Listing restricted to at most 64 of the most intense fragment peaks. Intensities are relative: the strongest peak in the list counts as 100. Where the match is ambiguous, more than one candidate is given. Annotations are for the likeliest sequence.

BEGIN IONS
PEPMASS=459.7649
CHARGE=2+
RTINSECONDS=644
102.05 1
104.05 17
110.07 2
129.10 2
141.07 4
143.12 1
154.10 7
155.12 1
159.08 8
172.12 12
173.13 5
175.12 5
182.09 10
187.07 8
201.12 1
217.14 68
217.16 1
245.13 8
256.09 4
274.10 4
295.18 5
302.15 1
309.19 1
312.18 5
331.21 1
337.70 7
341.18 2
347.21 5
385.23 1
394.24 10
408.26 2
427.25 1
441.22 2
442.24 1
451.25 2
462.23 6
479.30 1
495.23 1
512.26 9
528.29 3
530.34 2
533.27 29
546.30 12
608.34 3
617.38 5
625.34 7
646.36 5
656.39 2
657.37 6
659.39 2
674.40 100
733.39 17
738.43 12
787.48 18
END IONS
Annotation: 104.05 (imm(M)), 129.10 (y1-18), 217.14 (a2), 245.13 (b2), 302.15 (b3), 309.19 (y5^2+), 337.70 (y6^2+), 385.23 (y7-18^2+), 394.24 (y7^2+), 451.25 (prec-17^2+), 530.34 (y4), 617.38 (y5), 656.39 (y6-18), 657.37 (y6-17), 674.40 (y6), 787.48 (y7)
Candidate sequences:
#1 MIGSNIRK (99%)
Chemical formula: C38H71N13O11S; Calculated monoisotopic mass: 917.5117 Da; Precursor mass error: +3.9 ppm; Explained intensity: 55%; Bond coverage: 4 of 7; Source protein: Iron-containing alcohol dehydrogenase (GFC01_00340, A0A6N7IL94); Precursor neutral mass: 917.515 Da; Stretches of unproven order: N5-K8
Likely co-fragmented peptide: GESIADTAR [z=2] - 175.12 (y1), 187.07 (b2), 274.10 (b3), 347.21 (y3), 462.23 (y4), 533.27 (y5), 646.36 (y6), 733.39 (y7)

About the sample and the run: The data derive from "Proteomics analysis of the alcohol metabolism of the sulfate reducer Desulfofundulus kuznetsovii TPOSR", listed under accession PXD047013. The sample is from Desulfofundulus sp. TPOSR. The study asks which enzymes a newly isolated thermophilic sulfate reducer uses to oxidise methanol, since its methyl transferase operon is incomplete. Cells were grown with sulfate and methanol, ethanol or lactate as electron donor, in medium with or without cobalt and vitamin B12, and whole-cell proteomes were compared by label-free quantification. The sample: strain: TPOSR (DSM 110707); genome: GCF_011393055.1; material: cells; treatment: lactate (20 mM) as electron donor; time: mid-exponential phase. For digestion, trypsin was used. The measurements used Orbitrap Exploris 480 as the mass spectrometer and HCD for fragmentation.